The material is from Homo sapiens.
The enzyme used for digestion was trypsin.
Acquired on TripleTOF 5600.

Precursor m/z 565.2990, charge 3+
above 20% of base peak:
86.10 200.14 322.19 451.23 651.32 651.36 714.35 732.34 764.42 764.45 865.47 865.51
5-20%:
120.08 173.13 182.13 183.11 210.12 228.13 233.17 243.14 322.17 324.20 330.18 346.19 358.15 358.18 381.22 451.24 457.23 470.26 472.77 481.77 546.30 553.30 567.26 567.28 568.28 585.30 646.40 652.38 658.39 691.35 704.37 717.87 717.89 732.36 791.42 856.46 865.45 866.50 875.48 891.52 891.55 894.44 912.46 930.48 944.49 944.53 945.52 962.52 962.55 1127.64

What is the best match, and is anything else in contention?
- QVLEDFPTISLEFR (very high, 99%)

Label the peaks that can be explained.
y5 (651.36), y2 (322.19), b6-H2O (714.35), y7 (865.47), a2 (200.14), imm(L/I) (86.10), y3 (451.23), y6 (764.42), y8-H2O (944.53), imm(F) (120.08), y8^2 (481.77), b5 (585.30), b2 (228.13), b5-H2O (567.28), b6 (732.36), b2-H2O (210.12), b8-H2O (912.46), y8-NH3 (945.52), b4 (470.26), int(LE) (243.14), y4-H2O (546.30), a6 (704.37), y8 (962.52), y8-H2O^2 (472.77), int(VLED) (457.23)

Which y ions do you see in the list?
y2, y3, y5, y6, y7 and y8.

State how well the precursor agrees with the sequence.
The calculated m/z comes out at 565.2980, for an error of +1.7 ppm.

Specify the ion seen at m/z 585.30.
The peak at m/z 585.30 belongs to b5, i.e. the first 5 residues (QVLED), charge 1+.